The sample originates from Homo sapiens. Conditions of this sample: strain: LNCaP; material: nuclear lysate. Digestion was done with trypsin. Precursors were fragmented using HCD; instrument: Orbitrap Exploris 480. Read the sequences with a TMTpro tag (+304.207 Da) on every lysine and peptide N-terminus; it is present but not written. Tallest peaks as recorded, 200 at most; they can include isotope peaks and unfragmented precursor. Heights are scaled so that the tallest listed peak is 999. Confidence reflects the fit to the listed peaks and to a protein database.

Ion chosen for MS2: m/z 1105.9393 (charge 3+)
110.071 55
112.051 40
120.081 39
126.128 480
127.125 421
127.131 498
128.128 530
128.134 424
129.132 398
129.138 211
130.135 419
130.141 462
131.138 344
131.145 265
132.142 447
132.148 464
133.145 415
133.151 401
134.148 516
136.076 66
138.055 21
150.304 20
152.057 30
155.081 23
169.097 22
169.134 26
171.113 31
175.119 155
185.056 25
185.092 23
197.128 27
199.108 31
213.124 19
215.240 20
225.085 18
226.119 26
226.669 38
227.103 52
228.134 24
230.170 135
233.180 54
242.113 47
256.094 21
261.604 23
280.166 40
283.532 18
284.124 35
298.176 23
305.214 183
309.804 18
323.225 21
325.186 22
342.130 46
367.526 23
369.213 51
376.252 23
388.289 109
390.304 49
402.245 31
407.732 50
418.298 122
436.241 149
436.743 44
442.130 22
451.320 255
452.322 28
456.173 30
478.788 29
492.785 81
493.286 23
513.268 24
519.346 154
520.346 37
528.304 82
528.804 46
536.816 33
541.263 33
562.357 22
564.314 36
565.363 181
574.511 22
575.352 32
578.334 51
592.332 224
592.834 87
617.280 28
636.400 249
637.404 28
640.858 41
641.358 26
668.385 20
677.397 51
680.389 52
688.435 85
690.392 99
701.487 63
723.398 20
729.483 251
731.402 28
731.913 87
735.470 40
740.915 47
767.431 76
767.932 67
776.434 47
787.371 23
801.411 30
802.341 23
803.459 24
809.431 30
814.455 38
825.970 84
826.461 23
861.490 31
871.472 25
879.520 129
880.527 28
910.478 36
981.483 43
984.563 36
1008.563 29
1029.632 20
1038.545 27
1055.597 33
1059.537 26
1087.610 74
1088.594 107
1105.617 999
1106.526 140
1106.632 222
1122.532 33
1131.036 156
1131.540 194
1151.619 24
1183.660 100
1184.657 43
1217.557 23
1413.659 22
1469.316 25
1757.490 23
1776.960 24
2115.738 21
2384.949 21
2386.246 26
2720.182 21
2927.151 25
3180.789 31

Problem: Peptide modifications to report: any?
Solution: No modification to report.

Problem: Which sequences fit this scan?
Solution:
  MQLHGIAQPVTAVALATASLQTEKDN: very likely, 95%

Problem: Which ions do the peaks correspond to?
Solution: 128.128 (tag reporter), 134.148 (tag reporter), 127.131 (tag reporter), 126.128 (tag reporter), 132.148 (tag reporter), 130.141 (tag reporter), 132.142 (tag reporter), 128.134 (tag reporter), 127.125 (tag reporter), 130.135 (tag reporter), 133.145 (tag reporter), 133.151 (tag reporter), 129.132 (tag reporter), 131.138 (tag reporter), 131.145 (tag reporter), 592.332 (b8(2+)), 129.138 (tag reporter), 305.214 (whole tag), 436.241 (b5(2+)), 1183.660 (b8), 690.392 (b10(2+)), 592.834 (b8(2+) isotope), 731.913 (b11-18(2+)), 825.970 (b13(2+)), 528.304 (b7(2+)), 492.785 (b6(2+)), 767.431 (b12-18(2+)), 767.932 (b12-18(2+) isotope), 110.071 (imm H), 680.389 (y3), 369.213 (int(PVTA)), 677.397 (b3), 407.732 (b4(2+)), 776.434 (b12(2+)), 740.915 (b11(2+)), 528.804 (b7(2+) isotope), 436.743 (b5(2+) isotope), 1184.657 (b8 isotope), 640.858 (b9(2+)), 280.166 (int(PVT-18)), 814.455 (b4), 910.478 (y5), 564.314 (b2), 984.563 (b6), 1055.597 (b7), 861.490 (b14(2+)), 809.431 (y4), 1038.545 (y6), 641.358 (b9(2+) isotope), 871.472 (b5), 1151.619 (y7), 298.176 (int(PVT)), 493.286 (b6(2+) isotope), 325.186 (int(QPV))

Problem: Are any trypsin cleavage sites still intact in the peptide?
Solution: Missed cleavages: 1; C-terminal to K24.

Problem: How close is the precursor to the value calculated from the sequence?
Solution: Calculated m/z 1105.9457 implies an error of -5.8 ppm.

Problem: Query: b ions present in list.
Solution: b2, b3, b4, b5, b6, b7, b8, b9, b10, b11, b12, b13 and b14.